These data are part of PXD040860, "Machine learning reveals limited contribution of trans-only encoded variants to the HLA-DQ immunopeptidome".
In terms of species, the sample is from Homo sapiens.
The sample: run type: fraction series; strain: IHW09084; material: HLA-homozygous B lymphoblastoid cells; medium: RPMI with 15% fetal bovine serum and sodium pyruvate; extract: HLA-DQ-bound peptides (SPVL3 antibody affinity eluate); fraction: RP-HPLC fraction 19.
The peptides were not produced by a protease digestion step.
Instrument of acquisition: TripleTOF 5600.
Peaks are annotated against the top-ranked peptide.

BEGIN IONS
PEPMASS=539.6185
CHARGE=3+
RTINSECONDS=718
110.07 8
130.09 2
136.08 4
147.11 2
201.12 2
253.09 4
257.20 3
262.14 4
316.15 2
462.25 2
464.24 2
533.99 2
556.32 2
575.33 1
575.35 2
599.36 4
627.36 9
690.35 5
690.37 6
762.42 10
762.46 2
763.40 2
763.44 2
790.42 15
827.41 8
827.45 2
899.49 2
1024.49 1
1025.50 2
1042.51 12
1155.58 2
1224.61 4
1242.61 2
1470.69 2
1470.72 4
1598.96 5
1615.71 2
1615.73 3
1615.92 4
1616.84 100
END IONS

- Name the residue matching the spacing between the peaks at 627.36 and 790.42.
  The residue matching the gap of 163.06 is tyrosine (Y), residue mass 163.06.

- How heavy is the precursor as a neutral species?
  1615.834 Da; that is (m/z − 1.00728) times 3.

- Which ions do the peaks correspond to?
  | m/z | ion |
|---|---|
| 147.11 | y1 |
| 262.14 | y2 |
| 462.25 | y4 |
| 575.35 | y5 |
| 690.37 | y6 |
| 827.41 | y7 |
| 556.32 | b5 |
| 627.36 | b6 |
| 790.42 | b7 |
| 464.24 | b8 2+ |
| 1042.51 | b9 |
| 1155.58 | b10 |
| 1242.61 | b11 |
| 1470.72 | b13 |
| 130.09 | y1-NH3 |
| 1024.49 | b9-H2O |
| 1025.50 | b9-NH3 |
| 1224.61 | b11-H2O |
| 599.36 | a6 |
| 762.42 | a7 |
| 1616.84 | precursor |
| 316.15 | int DIS |
| 110.07 | imm H |
| 136.08 | imm Y |

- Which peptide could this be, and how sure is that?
  * QRGLTAYHDISLDK [99%]